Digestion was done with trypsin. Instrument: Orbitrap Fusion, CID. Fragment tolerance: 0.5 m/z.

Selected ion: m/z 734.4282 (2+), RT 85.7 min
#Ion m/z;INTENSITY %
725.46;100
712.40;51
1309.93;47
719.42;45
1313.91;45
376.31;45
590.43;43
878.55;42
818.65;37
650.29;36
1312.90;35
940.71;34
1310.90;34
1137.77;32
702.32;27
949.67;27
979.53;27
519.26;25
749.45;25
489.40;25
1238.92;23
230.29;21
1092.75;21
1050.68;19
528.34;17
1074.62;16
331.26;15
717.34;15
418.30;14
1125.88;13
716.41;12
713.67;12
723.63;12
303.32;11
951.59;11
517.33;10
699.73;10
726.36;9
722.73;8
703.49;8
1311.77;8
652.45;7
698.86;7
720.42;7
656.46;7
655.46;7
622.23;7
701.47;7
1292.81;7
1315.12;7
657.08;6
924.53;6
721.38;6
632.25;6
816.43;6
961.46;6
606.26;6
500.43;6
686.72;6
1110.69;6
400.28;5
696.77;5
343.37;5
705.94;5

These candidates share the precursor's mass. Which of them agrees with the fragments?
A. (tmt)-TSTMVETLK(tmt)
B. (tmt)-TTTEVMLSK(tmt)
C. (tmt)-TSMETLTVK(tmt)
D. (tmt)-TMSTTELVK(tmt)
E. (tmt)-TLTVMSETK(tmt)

A. Matching b and y ions: 16 for A, 5 for B, 6 for C, 7 for D and 5 for E.

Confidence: high
Assigned peaks: 303.32 a1 | 331.26 b1 | 376.31 y1 | 400.28 b2-H2O | 418.30 b2 | 489.40 y2 | 519.26 b3 | 590.43 y3 | 632.25 b4-H2O | 650.29 b4 | 701.47 y4-H2O | 719.42 y4 | 720.42 y4 M+1 | 725.46 p-H2O 2+ | 749.45 b5 | 818.65 y5 | 878.55 b6 | 949.67 y6 | 951.59 a7 | 961.46 b7-H2O | 979.53 b7 | 1050.68 y7 | 1074.62 b8-H2O | 1092.75 b8 | 1137.77 y8